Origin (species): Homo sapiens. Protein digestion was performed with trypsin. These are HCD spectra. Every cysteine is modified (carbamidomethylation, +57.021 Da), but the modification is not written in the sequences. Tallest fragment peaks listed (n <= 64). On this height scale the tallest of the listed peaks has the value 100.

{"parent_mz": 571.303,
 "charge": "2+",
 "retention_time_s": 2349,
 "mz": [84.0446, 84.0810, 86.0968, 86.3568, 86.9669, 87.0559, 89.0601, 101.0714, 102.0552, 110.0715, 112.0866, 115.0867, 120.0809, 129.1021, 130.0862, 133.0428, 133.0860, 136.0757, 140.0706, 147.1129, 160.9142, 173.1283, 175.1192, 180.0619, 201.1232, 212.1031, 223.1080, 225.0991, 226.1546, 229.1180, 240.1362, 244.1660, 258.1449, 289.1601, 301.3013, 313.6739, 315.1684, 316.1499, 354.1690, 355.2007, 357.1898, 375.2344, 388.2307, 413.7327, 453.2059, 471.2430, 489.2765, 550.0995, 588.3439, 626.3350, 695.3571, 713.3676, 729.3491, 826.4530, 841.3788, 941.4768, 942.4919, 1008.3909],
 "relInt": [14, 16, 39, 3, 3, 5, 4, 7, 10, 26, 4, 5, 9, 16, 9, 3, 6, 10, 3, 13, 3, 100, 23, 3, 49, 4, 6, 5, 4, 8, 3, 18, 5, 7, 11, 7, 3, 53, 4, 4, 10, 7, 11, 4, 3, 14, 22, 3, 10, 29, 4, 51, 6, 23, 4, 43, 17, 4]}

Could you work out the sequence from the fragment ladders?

The neutral mass is 1140.591 Da for the 2+ precursor at m/z 571.303.

y-ion ladder, read starting at the C-terminus, from H2O plus a proton (19.018):
y1 175.1192: +156.1014 = R
y3 375.2344: +200.1152 = maybe L/I + S, or T + V; order not shown
y4 489.2765: +114.0421 = N
y5 626.3350: +137.0585 = H
y6 713.3676: +87.0326 = S
y7 826.4530: +113.0854 = L/I
y8 941.4768: +115.0238 = D
From the last y ion to the intact peptide (MH+): 200.12 = maybe L/I + S, or T + V; order not shown

Beginning at a proton (1.007), read the b ions from the N-terminus:
b2 201.1232: +200.1159 = maybe L/I + S, or T + V; order not shown
b3 316.1499: +115.0267 = D

What the steps support is [gap 200.1159]DLSHN[gap 200.1152]R; they leave the rest open. Leu and Ile weigh the same, so both are written L.

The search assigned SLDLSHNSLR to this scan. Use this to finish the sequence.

200.1159 Da is SL, whose residues add up to 200.116.
200.1152 Da is SL, whose residues add up to 200.116.
The whole peptide comes to 1140.589 Da, against 1140.591 measured.

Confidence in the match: 99%
Labelled peaks: immonium L/I at 86.0968 | immonium N at 87.0559 | immonium H at 110.0715 | immonium R-NH3 at 112.0866 | a2 at 173.1283 | y1 at 175.1192 | b2 at 201.1232 | int SH at 225.0991 | int LD at 229.1180 | y5^2 at 313.6739 | int NSL at 315.1684 | b3 at 316.1499 | y6^2 at 357.1898 | y3 at 375.2344 | y7^2 at 413.7327 | int DLSH at 453.2059 | y8^2 at 471.2430 | y4 at 489.2765 | y5 at 626.3350 | y6-H2O at 695.3571 | y6 at 713.3676 | y7 at 826.4530 | y8 at 941.4768